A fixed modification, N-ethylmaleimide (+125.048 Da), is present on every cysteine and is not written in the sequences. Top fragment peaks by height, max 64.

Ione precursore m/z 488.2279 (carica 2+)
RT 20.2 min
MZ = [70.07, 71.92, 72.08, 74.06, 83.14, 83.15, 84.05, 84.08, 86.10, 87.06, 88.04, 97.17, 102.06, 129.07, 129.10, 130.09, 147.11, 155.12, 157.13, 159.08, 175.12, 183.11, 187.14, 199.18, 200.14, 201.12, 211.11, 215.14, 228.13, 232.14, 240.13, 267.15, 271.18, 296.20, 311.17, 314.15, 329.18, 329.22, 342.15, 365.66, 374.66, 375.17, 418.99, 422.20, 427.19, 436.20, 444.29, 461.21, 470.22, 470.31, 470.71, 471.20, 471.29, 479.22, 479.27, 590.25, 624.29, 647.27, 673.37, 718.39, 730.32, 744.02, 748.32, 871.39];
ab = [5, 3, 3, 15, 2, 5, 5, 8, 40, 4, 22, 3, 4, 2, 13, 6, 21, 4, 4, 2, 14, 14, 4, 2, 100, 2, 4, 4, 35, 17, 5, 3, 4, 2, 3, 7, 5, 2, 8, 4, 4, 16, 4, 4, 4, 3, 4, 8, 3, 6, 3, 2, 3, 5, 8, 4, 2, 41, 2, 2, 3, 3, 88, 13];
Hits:
1) NLTGENDGR (confidence 0.99)
Modifications: none | Error: -0.5 ppm | Matched intensity: 68% | Backbone bonds with an ion: 6 of 8 | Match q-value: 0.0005 | Measured neutral mass: 974.441 Da
Peak labels: T immonium = 74.06, E-H2O immonium = 84.05, L/I immonium = 86.10, a1 = 87.06, D immonium = 88.04, E immonium = 102.06, internal TG = 159.08, y1 = 175.12, internal LT-CO = 187.14, a2 = 200.14, b2-NH3 = 211.11, internal LT = 215.14, b2 = 228.13, y2 = 232.14, b3-H2O = 311.17, b3 = 329.18, y7-H2O(2+) = 365.66, y7(2+) = 374.66, y8-H2O(2+) = 422.20, y4 = 461.21, prec-H2O(2+) = 479.22, y5 = 590.25, y6 = 647.27, y7-H2O = 730.32, y7 = 748.32

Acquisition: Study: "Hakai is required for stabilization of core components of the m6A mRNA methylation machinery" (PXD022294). The specimen is from Drosophila melanogaster. Recorded for this sample: strain: S2R+; material: cells; genotype: control knockdown (lacZ dsRNA). The peptides come from proteins digested with trypsin. Spectra were acquired by HCD fragmentation; the instrument was Q Exactive Plus.